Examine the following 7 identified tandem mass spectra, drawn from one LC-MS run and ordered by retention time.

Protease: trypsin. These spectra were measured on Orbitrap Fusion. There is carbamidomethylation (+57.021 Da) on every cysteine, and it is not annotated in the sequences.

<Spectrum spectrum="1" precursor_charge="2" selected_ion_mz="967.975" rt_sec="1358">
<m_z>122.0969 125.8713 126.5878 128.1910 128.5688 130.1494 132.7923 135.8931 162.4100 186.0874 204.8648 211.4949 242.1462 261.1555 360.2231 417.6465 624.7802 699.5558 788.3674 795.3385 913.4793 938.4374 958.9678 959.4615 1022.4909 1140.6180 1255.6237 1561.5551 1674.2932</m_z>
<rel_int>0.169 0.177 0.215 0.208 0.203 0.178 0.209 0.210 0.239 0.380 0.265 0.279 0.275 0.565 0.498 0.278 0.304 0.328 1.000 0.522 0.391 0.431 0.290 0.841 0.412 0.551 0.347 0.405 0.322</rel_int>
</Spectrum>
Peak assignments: 261.1555 is y3 +GGK, 360.2231 is y4 +V, 913.4793 is y9, 1140.6180 is y11 +AR, 1255.6237 is y12 +D, 186.0874 is b2 +AN, 795.3385 is b8, 1022.4909 is b10 +AR, 624.7802 is b12++ +PE, 788.3674 is b15++ +AQQ, 958.9678 is p-H2O++, 959.4615 is p-NH3++
Sequence: ANANTAHDARPEAQQVGGK (0.90)
Intensity explained: 58%
Cleavages seen: 7 of 18
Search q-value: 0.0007

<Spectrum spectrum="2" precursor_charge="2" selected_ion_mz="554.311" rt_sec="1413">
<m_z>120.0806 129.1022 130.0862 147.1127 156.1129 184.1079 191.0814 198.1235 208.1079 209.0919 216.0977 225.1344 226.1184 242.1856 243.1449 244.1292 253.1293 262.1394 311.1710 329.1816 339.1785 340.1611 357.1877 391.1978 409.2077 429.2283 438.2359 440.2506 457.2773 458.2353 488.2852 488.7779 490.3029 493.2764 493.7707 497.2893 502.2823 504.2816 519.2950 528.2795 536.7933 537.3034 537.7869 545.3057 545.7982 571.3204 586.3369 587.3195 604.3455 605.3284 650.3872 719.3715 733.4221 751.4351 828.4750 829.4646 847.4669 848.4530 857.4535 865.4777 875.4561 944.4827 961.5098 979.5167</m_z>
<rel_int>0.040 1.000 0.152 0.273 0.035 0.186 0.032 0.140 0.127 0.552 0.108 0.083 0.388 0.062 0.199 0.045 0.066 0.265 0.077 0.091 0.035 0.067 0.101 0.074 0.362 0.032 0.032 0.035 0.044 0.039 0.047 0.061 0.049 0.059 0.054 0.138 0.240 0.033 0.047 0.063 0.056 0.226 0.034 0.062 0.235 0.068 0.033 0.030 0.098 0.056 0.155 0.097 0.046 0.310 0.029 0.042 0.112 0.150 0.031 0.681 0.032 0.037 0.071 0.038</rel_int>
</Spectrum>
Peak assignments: 147.1127 is y1 +K, 262.1394 is y2 +D, 409.2077 is y3 +F, 537.3034 is y4 +K, 650.3872 is y5 +L, 751.4351 is y6 +T, 865.4777 is y7 +N, 497.2893 is y8++ +K, 243.1449 is b2 +NK, 357.1877 is b3 +N, 458.2353 is b4 +T, 571.3204 is b5 +L, 961.5098 is b8 +KFD, 129.1022 is y1-H2O, 130.0862 is y1-NH3, 244.1292 is y2-H2O, 391.1978 is y3-H2O, 519.2950 is y4-H2O, 733.4221 is y6-H2O, 847.4669 is y7-H2O, 848.4530 is y7-NH3, 488.2852 is y8-H2O++, 488.7779 is y8-NH3++, 225.1344 is b2-H2O, 226.1184 is b2-NH3, 339.1785 is b3-H2O, 340.1611 is b3-NH3, 828.4750 is b7-H2O, 944.4827 is b8-NH3, 545.3057 is p-H2O++, 545.7982 is p-NH3++, 216.0977 is internal-NT, 242.1856 is internal-LK, 311.1710 is internal-NTL-H2O, 329.1816 is internal-NTL, 457.2773 is internal-KNTL, 490.3029 is internal-TLKF, 504.2816 is internal-LKFD, 120.0806 is imm. F
Sequence: NKNTLKFDK (0.99)
Intensity explained: 73%
Cleavages seen: 8 of 8
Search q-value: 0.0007

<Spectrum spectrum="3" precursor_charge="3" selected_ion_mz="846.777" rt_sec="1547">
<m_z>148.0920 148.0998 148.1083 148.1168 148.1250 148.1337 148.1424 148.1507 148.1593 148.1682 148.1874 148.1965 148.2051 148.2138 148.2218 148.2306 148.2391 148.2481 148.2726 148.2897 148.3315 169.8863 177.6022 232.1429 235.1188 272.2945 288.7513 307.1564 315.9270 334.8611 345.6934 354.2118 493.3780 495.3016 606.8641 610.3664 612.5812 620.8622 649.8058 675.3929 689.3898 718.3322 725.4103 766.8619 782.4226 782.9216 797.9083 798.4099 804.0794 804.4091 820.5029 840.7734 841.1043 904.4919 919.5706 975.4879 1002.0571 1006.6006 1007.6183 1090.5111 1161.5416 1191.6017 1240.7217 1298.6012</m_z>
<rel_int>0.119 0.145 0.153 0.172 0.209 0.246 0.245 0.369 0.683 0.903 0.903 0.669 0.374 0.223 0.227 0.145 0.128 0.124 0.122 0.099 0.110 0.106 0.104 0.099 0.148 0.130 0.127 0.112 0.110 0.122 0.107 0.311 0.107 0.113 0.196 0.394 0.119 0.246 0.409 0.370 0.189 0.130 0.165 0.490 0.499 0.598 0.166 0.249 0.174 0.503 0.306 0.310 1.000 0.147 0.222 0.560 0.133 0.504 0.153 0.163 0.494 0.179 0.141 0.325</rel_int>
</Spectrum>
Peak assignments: 975.4879 is y9, 1090.5111 is y10 +D, 1161.5416 is y11 +A, 1298.6012 is y12 +H, 649.8058 is y12++, 718.3322 is y13++ +H, 766.8619 is y14++ +P, 1191.6017 is y23++, 610.3664 is b6, 354.2118 is b7++ +P, 820.5029 is b8 +I, 919.5706 is b9 +V, 1006.6006 is b10 +S, 1240.7217 is b12 +PH, 620.8622 is b12++, 689.3898 is b13++ +H, 782.4226 is b15++ +AD, 840.7734 is p-H2O+++, 841.1043 is p-NH3+++, 235.1188 is internal-PH, 782.9216 is b15++ M+1
Sequence: RPTAAIPIVSPHHADSRPANSSEK (0.90)
Intensity explained: 43%
Cleavages seen: 11 of 23
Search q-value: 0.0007

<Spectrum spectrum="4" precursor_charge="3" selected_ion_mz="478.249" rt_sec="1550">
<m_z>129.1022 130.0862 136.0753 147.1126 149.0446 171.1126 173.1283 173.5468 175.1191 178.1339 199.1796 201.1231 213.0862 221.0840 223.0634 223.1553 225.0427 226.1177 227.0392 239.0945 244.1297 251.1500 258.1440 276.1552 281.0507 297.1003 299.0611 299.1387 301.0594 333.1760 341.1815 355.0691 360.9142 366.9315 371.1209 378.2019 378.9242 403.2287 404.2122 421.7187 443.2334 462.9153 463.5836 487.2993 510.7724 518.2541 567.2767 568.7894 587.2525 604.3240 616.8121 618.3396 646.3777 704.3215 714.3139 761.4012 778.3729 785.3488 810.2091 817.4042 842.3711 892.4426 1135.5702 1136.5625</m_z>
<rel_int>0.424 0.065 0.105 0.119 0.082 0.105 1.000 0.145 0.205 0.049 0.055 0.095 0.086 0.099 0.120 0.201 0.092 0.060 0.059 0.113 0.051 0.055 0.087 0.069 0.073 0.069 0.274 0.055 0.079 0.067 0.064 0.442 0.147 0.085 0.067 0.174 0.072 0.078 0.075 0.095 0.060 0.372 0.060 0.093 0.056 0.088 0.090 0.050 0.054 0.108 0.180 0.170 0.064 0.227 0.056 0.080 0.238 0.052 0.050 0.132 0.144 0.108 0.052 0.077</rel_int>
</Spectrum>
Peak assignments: 147.1126 is y1 +K, 276.1552 is y2 +E, 646.3777 is y5 +EIK, 761.4012 is y6 +D, 892.4426 is y7 +M, 510.7724 is y8++ +K, 1135.5702 is y9 +D, 616.8121 is y10++ +P, 201.1231 is b2 +TV, 129.1022 is y1-H2O, 130.0862 is y1-NH3, 258.1440 is y2-H2O, 173.1283 is a2, 341.1815 is internal-PDK, 587.2525 is internal-PDKMD
Sequence: TVPDKMDEIKEK (0.99)
Intensity explained: 31%
Cleavages seen: 8 of 11
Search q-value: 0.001

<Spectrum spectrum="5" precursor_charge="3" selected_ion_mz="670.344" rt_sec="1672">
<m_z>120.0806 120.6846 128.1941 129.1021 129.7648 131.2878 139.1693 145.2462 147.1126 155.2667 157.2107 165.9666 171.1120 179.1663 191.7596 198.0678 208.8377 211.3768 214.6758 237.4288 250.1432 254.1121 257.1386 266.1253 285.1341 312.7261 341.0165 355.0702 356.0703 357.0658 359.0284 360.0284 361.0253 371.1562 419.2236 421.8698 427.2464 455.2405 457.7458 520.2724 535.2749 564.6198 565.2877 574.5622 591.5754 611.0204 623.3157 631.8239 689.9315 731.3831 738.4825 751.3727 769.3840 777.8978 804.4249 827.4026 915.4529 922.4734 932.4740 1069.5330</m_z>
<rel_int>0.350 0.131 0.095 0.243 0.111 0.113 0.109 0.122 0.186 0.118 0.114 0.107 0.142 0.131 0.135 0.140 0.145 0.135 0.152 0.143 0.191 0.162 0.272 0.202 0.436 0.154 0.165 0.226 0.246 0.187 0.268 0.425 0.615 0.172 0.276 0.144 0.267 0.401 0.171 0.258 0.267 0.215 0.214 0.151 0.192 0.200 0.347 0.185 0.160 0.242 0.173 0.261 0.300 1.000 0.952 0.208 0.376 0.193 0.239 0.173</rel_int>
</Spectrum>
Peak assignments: 147.1126 is y1 +K, 419.2236 is y4 +GSQ, 520.2724 is y5 +T, 804.4249 is y9, 932.4740 is y10 +Q, 1069.5330 is y11 +H, 535.2749 is y11++, 777.8978 is y16++, 564.6198 is y17+++ +H, 171.1120 is b2 +VA, 455.2405 is b4 +FH, 827.4026 is b8, 631.8239 is b12++, 129.1021 is y1-H2O, 915.4529 is y10-NH3, 457.7458 is y10-H2O++, 769.3840 is y16-NH3++, 922.4734 is b9-H2O, 427.2464 is a4, 257.1386 is internal-FH-CO, 266.1253 is internal-HQ, 285.1341 is internal-FH, 623.3157 is internal-PSSTLH, 120.0806 is imm. F
Sequence: VAFHPSSTLHQGGGITGSQK (0.99)
Intensity explained: 54%
Cleavages seen: 11 of 19
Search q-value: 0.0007

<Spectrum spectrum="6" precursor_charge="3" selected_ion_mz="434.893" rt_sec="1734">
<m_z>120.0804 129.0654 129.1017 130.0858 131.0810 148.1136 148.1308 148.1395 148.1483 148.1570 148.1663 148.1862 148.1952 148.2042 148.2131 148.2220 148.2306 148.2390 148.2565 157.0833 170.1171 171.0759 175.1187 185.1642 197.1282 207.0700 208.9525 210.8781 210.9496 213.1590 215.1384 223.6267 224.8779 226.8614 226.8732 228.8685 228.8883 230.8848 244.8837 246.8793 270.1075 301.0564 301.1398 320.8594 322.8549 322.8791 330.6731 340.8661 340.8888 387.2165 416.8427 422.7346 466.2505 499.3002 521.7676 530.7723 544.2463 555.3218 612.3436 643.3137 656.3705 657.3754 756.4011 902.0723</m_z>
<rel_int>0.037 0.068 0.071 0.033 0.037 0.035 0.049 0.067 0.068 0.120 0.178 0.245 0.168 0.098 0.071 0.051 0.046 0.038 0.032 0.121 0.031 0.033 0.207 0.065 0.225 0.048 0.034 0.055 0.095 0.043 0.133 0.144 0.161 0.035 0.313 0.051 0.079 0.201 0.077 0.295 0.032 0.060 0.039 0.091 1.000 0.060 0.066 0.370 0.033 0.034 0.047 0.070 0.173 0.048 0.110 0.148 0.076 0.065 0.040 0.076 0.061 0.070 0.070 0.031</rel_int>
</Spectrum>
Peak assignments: 175.1187 is y1 +R, 223.6267 is y3++ +RD, 330.6731 is y5++ +VD, 387.2165 is y6++ +L, 422.7346 is y7++ +A, 466.2505 is y8++ +S, 530.7723 is y9++ +E, 544.2463 is y4-NH3, 643.3137 is y5-NH3, 756.4011 is y6-NH3, 521.7676 is y9-H2O++, 215.1384 is a2
Sequence: EIESALVDRDR (0.99)
Intensity explained: 19%
Cleavages seen: 7 of 10
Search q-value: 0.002

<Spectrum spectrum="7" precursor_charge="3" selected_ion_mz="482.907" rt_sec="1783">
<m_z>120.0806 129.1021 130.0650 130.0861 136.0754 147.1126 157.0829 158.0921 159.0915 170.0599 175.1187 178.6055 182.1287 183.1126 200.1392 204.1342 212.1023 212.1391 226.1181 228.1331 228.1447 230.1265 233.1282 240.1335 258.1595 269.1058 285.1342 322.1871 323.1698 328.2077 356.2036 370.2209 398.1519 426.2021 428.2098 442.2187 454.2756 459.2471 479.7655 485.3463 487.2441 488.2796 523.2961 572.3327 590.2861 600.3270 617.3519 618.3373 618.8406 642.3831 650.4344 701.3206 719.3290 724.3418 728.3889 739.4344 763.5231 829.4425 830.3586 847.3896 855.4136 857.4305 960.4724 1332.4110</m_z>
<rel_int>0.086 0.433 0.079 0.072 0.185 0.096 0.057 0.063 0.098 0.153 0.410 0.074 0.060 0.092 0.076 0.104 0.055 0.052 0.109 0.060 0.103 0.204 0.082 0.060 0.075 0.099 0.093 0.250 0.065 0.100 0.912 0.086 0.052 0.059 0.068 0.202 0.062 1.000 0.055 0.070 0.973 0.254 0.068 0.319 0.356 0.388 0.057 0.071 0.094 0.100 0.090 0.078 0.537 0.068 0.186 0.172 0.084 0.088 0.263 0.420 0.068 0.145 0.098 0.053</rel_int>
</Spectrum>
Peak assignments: 175.1187 is y1 +R, 322.1871 is y2 +F, 459.2471 is y3 +H, 230.1265 is y3++, 590.2861 is y4 +M, 719.3290 is y5 +E, 847.3896 is y6 +Q, 960.4724 is y7 +L, 228.1447 is b2 +RA, 356.2036 is b3 +Q, 178.6055 is b3++, 487.2441 is b4 +M, 600.3270 is b5 +L, 728.3889 is b6 +Q, 857.4305 is b7 +E, 158.0921 is y1-NH3, 442.2187 is y3-NH3, 701.3206 is y5-H2O, 830.3586 is y6-NH3, 328.2077 is a3, 572.3327 is a5, 269.1058 is internal-MH, 285.1342 is internal-HF, 398.1519 is internal-EMH, 120.0806 is imm. F
Sequence: RAQMLQEMHFR (0.99)
Intensity explained: 67%
Cleavages seen: 9 of 10
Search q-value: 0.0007